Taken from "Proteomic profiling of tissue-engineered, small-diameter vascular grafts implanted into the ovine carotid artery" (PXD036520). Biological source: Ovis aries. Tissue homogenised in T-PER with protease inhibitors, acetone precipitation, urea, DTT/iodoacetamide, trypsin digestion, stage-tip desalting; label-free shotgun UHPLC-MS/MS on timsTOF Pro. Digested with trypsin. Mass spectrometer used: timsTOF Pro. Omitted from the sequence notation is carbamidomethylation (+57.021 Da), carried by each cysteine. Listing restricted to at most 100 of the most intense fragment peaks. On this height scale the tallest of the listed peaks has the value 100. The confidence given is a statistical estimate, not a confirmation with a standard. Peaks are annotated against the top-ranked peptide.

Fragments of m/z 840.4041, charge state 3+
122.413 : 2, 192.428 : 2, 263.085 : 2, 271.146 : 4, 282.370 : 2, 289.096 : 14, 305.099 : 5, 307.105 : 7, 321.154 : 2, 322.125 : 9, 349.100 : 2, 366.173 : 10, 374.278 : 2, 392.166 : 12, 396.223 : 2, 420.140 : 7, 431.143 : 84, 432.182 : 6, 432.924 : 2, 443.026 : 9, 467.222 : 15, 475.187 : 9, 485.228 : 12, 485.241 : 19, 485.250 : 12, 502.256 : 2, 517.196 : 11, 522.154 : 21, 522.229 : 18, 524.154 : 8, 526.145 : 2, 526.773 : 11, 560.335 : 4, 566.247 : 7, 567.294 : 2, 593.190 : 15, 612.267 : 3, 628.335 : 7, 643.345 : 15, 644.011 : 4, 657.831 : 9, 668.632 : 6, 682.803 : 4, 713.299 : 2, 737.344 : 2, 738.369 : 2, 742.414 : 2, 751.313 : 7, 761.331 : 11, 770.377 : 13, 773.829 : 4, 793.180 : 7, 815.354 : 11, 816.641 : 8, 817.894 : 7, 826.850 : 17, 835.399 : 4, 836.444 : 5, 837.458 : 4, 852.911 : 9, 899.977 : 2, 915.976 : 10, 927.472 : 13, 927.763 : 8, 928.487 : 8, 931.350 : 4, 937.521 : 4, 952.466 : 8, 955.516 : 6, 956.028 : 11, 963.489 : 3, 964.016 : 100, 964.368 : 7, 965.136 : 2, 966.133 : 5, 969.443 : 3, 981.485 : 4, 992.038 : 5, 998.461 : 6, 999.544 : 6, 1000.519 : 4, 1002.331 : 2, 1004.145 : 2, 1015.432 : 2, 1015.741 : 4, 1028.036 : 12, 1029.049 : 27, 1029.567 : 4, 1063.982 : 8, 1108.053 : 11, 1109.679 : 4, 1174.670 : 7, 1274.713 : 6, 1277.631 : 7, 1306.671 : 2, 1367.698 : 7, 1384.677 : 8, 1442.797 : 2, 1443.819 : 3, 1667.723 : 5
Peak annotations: 374.278 is y3 | 560.335 is y5 | 1274.713 is y12 | 1442.797 is y14 | 836.444 is y16^2+ | 964.016 is y19^2+ | 999.544 is y20^2+ | 1028.036 is y21^2+ | 1108.053 is y22^2+ | 305.099 is b2 | 522.154 is b4 | 593.190 is b5 | 955.516 is y19-NH3^2+ | 931.350 is b9-H2O | 289.096 is CGA internal | 349.100 is MCG internal | 420.140 is MCGA internal | 485.241 is PSATQ internal
Putative peptide: [+42.0106]-MMCGAPSATQPATAETQAIADKVK
Reliability: highly likely
Molecular formula: C104H175N29O37S3; Calculated mass: 2518.1866 Da; Protein match: Cystatin-B (CSTB, Q10994); Residues: 1-24; Organism: Ovis aries